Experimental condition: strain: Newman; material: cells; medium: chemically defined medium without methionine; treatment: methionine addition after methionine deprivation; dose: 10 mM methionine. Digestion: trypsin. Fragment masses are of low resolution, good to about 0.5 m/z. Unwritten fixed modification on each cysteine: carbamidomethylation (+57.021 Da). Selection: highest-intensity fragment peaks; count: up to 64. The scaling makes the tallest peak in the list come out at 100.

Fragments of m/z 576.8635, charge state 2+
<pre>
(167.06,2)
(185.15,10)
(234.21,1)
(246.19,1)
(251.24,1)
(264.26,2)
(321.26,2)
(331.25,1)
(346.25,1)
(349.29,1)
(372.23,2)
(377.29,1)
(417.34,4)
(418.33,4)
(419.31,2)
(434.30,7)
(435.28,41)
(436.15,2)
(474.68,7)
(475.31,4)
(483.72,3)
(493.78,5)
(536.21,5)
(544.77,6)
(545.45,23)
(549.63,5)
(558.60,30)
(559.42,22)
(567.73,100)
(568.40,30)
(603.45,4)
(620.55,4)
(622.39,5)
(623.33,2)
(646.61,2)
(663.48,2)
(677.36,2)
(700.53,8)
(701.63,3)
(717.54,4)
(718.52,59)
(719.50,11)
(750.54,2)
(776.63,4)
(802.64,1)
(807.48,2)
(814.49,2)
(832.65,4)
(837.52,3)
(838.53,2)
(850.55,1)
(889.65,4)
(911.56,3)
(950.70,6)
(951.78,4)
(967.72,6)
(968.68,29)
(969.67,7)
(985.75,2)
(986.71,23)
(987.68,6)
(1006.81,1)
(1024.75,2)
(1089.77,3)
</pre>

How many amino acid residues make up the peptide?
Residues: 9.

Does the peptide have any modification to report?
Yes, the peptide bears a heavy SILAC label on R1, a heavy SILAC label on K8 and a heavy SILAC label on R9.

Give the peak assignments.
| m/z | ion |
|---|---|
| 185.15 | y1 +R[Label:13C(6)15N(4)] |
| 321.26 | y2 +K[Label:13C(6)15N(2)] |
| 435.28 | y3 +N |
| 663.48 | y5 +LD |
| 776.63 | y6 +I |
| 889.65 | y7 +I |
| 986.71 | y8 +P |
| 493.78 | y8^2 |
| 603.45 | b5 |
| 718.52 | b6 +D |
| 832.65 | b7 +N |
| 968.68 | b8 +K[Label:13C(6)15N(2)] |
| 417.34 | y3-18 |
| 418.33 | y3-17 |
| 700.53 | b6-18 |
| 950.70 | b8-18 |
| 567.73 | parent-18^2 |
| 436.15 | y3 iso1 |
| 701.63 | b6-18 iso1 |
| 719.50 | b6 iso1 |
| 987.68 | y8 iso1 |

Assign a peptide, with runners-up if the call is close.
R[Label:13C(6)15N(4)]PIILDNK[Label:13C(6)15N(2)]R[Label:13C(6)15N(4)]
Certainty: 99%
Also possible: none

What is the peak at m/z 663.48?
Assignment for m/z 663.48: y5, i.e. the last 5 residues (LDNKR), charge 1+.

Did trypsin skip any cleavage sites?
The peptide contains none.

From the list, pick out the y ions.
y1, y2, y3, y5, y6, y7 and y8.

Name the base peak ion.
That's parent-18^2 at m/z 567.73, in other words the whole peptide after loss of water.